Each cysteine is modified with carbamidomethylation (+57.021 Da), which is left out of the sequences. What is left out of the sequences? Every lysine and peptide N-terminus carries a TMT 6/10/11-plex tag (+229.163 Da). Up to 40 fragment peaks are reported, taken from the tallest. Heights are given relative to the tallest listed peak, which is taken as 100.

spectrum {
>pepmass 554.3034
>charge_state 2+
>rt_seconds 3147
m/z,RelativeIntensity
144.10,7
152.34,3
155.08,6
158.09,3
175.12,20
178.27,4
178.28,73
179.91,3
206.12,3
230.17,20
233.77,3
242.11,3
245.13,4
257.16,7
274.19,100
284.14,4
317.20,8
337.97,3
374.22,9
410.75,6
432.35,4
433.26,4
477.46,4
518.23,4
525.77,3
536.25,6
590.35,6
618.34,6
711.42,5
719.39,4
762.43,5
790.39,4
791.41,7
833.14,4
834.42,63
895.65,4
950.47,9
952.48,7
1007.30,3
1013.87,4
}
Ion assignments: y1+ +R 175.12, y2+ +V 274.19, y7+ 791.41, b1+ +S 317.20, b2+ +G 374.22, b4+ +PF 618.34, b5+ +T 719.39, b6+ +D 834.42, y1-NH3+ 158.09, y2-NH3+ 257.16, a4+ 590.35, int GP 155.08, int PF 245.13, intact tag 230.17
Shortlist:
1. SGPFTDVR [99%]
Modifications: only the fixed ones
Elemental formula: C46[13C]4H79N12[15N]O15
Calculated monoisotopic mass: 1106.5923 Da
Precursor mass error: -0.1 ppm
Share of listed intensity explained: 59%
Measured neutral mass: 1106.592 Da
Cleavage: one end was not made by the enzyme

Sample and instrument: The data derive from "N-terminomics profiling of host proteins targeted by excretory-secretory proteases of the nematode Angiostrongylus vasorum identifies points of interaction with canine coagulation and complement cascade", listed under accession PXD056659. Organisms in this study: Canis lupus familiaris and Angiostrongylus vasorum. Conditions of this sample: material: plasma (citrate); health: healthy; tmt channels: Angiostrongylus vasorum ESP-treated and PBS control, 5 dogs each; extract: post-polymer N-terminal peptides (TAILS). Digestion was done with trypsin. Data were collected with HCD fragmentation on Orbitrap Fusion Lumos.